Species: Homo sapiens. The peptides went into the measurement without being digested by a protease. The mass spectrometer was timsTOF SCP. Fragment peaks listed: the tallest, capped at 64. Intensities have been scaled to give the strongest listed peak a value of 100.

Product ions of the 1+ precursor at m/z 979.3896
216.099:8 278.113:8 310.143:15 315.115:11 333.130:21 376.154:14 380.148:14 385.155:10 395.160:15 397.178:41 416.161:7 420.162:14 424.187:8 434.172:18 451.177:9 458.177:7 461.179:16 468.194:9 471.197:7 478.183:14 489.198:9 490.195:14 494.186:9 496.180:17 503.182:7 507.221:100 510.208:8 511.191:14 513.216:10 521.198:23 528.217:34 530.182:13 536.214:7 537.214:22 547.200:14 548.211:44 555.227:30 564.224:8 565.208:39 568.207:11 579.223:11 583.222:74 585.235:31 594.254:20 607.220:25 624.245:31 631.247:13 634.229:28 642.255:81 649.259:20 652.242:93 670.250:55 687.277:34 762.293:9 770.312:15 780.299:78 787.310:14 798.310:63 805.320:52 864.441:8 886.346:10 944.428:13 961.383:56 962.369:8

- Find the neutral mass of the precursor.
  978.382 Da, where the mass equals 1 times (m/z − 1.00728).

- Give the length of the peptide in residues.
  Peptide length = 9 residues.

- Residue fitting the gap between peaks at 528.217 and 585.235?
  Between the peaks lies a gap of 57.018, matching glycine (G), for which the residue mass is 57.021.

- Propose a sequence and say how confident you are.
  1) SSYGGMSQY | high, 99%

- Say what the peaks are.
  216.099 is internal SQ | 278.113 is internal YGG | 310.143 is y2 | 333.130 is internal GGMS | 395.160 is b4 | 397.178 is y3 | 434.172 is b5-H2O | 510.208 is y4-H2O | 511.191 is y4-NH3 | 528.217 is y4 | 555.227 is a6 | 565.208 is b6-H2O | 568.207 is y5-NH3 | 583.222 is b6 | 585.235 is y5 | 624.245 is y6-H2O | 642.255 is y6 | 652.242 is b7-H2O | 670.250 is b7 | 770.312 is a8 | 780.299 is b8-H2O | 787.310 is y7-H2O | 798.310 is b8 | 805.320 is y7 | 961.383 is precursor-H2O | 962.369 is precursor-NH3